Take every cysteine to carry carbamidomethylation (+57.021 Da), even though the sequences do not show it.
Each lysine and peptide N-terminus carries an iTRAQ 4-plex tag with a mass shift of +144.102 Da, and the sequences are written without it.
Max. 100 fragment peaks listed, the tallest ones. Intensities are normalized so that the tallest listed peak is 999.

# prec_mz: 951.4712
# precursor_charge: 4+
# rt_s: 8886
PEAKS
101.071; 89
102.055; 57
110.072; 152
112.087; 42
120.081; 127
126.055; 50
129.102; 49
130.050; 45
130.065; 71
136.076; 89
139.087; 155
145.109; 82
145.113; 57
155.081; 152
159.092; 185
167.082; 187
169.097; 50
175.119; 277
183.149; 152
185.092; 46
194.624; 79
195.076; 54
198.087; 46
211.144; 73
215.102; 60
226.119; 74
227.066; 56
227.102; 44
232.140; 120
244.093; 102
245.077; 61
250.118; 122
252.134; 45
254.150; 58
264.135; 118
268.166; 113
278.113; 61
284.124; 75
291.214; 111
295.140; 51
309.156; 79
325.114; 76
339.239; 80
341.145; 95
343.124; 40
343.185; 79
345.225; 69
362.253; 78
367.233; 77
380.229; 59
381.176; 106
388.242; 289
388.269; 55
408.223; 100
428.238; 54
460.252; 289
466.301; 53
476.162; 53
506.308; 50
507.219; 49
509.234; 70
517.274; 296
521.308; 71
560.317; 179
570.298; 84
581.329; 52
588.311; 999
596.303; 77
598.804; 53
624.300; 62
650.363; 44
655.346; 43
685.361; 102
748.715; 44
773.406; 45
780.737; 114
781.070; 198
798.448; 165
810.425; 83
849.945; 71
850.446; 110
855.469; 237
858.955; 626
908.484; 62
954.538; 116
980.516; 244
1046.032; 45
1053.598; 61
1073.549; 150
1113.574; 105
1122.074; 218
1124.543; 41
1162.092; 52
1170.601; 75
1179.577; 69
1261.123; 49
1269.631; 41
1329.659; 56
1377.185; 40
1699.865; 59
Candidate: SLDGAPIGVVDQS(ph)PPGEGSVPGPGVISYTTIQDGRR 99%
Mods: phosphorylation on S13
Formula: C158[13C]3H261N45[15N]O58P
Matched intensity: 70%
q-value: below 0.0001
Source protein: Band 4.1-like protein 2 (Epb41l2, O70318)
Protein positions: 543-578
Observed mass: 3801.856 Da
Order not fixed by the main ion series: D11-S13, G16-E17, G18-S19, G22-V25, S27-D33, G34-R35
Ion assignments: b5 = 588.31 | y16^2+ = 858.96 | b4 = 517.27 | b3 = 460.25 | y3 = 388.24 | y1 = 175.12 | y19^2+ = 980.52 | b8 = 855.47 | y22^2+ = 1122.07 | y23^3+ 13C = 781.07 | a5 = 560.32 | b7 = 798.45 | PG internal = 155.08 | PI-28 internal = 183.15 | y21^2+ = 1073.55 | b1 = 232.14 | b9 = 954.54 | y23^3+ = 780.74 | PIG internal = 268.17 | y16-17^2+ = 850.45 | PPGE internal = 381.18 | DQ internal = 244.09 | b6 = 685.36 | PGPGV internal = 408.22 | DGAP internal = 341.15 | Imm-Q = 101.07 | Imm-Y = 136.08 | b5-18 = 570.30 | y15^2+ = 810.43 | intact tag = 145.11 | y3^2+ = 194.62 | PGPG internal = 309.16 | PIGV internal = 367.23 | PGE internal = 284.12 | y23^2+ = 1170.60 | GAP internal = 226.12 | PI internal = 211.14 | PGPGVI internal = 521.31 | y16-18^2+ = 849.95 | y10-17 = 1179.58 | b2 = 345.23 | y17^2+ = 908.48 | b10 = 1053.60 | VD internal = 215.10 | y16-17 = 1699.87 | VPG internal = 254.15 | Imm-E = 102.06 | PIGVV internal = 466.30 | y10^2+ = 598.80 | y23-17^2+ = 1162.09 | PIGVVD internal = 581.33 | AP internal = 169.10 | y14-17^2+ = 773.41 | PPG internal = 252.13 | y11^2+ = 655.35 | Imm-R-17 = 112.09

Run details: The biological material was derived from Mus musculus. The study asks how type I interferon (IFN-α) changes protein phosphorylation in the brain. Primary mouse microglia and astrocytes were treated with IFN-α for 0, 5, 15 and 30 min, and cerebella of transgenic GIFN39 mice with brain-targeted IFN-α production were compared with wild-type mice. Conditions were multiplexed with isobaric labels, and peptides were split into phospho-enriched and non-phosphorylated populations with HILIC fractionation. Experimental condition: material: primary astrocytes; extract: singly phosphorylated peptides; fraction: 2. Protease: trypsin. Mass spectrometer: Q Exactive.